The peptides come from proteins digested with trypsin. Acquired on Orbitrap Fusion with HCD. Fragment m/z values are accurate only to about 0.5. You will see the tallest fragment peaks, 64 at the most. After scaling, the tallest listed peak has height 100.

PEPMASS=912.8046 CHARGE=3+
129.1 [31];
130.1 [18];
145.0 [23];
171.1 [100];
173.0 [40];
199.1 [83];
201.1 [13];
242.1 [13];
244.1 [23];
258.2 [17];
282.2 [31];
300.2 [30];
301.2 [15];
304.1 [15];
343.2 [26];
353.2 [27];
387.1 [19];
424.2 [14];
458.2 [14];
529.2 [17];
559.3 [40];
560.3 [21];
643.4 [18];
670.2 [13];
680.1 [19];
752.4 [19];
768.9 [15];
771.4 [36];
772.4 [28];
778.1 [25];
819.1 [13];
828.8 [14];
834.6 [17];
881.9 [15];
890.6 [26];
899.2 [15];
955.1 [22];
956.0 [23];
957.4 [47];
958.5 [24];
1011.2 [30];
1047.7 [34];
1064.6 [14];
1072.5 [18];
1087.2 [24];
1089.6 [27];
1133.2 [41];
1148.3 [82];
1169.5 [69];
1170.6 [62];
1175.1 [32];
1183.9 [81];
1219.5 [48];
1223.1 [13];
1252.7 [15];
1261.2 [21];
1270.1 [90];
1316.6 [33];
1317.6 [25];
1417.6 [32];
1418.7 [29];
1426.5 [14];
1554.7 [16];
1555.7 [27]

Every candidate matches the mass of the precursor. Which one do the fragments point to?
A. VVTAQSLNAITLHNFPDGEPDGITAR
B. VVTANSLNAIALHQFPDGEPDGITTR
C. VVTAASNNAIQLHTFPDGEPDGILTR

Pick C, VVTAASNNAIQLHTFPDGEPDGILTR. Matched b and y ions: 6 for A, 5 for B and 23 for C.

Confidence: near certain, 99%
Assigned peaks: 171.1 a2, 199.1 b2, 282.2 b3-H2O, 300.2 b3, 343.2 a4, 353.2 b4-H2O, 424.2 b5-H2O, 529.2 b6, 559.3 y5, 643.4 b7, 768.9 y14-H2O 2+, 771.4 y7, 778.1 y14 2+, 834.6 y15 2+, 881.9 b17-NH3 2+ or b17-H2O 2+, 890.6 b17 2+, 955.1 y17 2+, 957.4 y9, 958.5 y9 13C, 1047.7 y19 2+, 1072.5 y10, 1089.6 b21 2+, 1148.3 y21 2+, 1169.5 y11, 1170.6 y11 13C, 1183.9 y22 2+, 1219.5 y23 2+, 1270.1 y24 2+, 1316.6 y12, 1317.6 y12 13C, 1417.6 y13, 1418.7 y13 13C, 1554.7 y14